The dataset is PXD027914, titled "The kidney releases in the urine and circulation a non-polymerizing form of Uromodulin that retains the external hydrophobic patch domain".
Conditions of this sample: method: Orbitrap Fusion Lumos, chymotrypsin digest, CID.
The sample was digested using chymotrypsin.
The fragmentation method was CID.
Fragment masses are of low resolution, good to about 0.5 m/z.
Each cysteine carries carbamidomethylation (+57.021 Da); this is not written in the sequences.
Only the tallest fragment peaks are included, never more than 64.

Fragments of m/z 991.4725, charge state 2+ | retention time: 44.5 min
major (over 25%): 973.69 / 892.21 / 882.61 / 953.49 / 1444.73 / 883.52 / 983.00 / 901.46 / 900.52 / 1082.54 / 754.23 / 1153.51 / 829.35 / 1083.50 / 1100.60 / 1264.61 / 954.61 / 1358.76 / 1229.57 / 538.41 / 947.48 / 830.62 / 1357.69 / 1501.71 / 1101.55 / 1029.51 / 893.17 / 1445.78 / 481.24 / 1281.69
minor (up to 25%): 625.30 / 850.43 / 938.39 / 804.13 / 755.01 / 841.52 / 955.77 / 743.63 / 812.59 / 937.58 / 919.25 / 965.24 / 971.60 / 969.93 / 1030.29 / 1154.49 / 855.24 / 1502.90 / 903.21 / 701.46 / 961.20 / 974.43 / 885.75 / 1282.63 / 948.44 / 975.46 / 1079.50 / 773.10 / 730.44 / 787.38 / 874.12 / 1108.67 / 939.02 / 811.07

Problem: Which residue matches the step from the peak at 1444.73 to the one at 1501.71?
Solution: It works out to 56.98, which fits glycine (G) (residue mass 57.02).

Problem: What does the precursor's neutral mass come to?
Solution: 1980.930 Da, calculated as (m/z − 1.00728) × 2.

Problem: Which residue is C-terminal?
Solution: Y (tyrosine).

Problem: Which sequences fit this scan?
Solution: GVTTDQVQAEAKESGPTTY
Estimated probability: 0.99

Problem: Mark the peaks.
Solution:
- y4, 481.24
- y5, 538.41
- y6, 625.30
- b7, 701.46
- y7, 754.23
- y15++, 812.59
- b8, 829.35
- b17++, 850.43
- b9, 900.52
- y9, 953.49
- y9 isotope, 954.61
- b10, 1029.51
- y10, 1082.54
- y10 isotope, 1083.50
- b11, 1100.60
- b11 isotope, 1101.55
- y11, 1153.51
- y11 isotope, 1154.49
- y12, 1281.69
- y12 isotope, 1282.63
- b13, 1357.69
- b14, 1444.73
- b14 isotope, 1445.78
- b15, 1501.71
- b15 isotope, 1502.90

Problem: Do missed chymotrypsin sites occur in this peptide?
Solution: Zero.

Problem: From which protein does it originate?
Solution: Immunoglobulin heavy constant mu (IGHM, P01871), residues 158 to 176 (other genes whose proteins hold it: 1).

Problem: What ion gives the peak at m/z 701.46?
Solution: Assignment for m/z 701.46: b7, i.e. the first 7 residues (GVTTDQV), charge 1+.